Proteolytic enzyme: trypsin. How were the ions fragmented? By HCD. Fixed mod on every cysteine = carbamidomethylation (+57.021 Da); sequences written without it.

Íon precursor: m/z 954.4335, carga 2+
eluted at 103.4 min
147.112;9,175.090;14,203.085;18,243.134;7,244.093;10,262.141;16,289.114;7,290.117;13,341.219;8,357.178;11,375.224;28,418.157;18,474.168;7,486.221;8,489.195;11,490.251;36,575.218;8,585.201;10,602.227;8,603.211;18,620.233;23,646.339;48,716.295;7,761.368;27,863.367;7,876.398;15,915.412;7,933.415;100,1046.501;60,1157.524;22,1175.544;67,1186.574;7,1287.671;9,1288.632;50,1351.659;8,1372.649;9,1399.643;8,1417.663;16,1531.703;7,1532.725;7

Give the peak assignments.
y1 +K: 147.112
y2 +D: 262.141
y3 +L: 375.224
y4 +D: 490.251
y6 +GV: 646.339
y7 +D: 761.368
y8 +D: 876.398
y9 +G: 933.415
y10 +I: 1046.501
y11 +E: 1175.544
y12 +I: 1288.632
y13 +E: 1417.663
y14 +N: 1531.703
b2 +MA: 203.085
b3 +S: 290.117
b6 +SNE: 620.233
y9-H2O: 915.412
y11-H2O: 1157.524
y13-H2O: 1399.643
b5-NH3: 474.168
b6-H2O: 602.227
b6-NH3: 603.211
b7-NH3: 716.295
a2: 175.090
int EI: 243.134
int NE: 244.093
int SSN: 289.114
int NEI: 357.178
int SSNE: 418.157
int NEIE: 486.221

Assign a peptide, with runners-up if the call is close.
MASSNEIEIGDDGVDLDK
Match probability: 0.99

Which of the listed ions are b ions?
b2, b3 and b6.

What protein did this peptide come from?
Fis family transcriptional regulator (AZI86_12160, A0A150WM96, Bdellovibrio bacteriovorus), residues 396 to 413; number of other genes with the same peptide: 3.

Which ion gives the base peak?
At m/z 933.415: y9, corresponding to the last 9 residues (GDDGVDLDK), charge 1+.

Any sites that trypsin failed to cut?
No site was missed.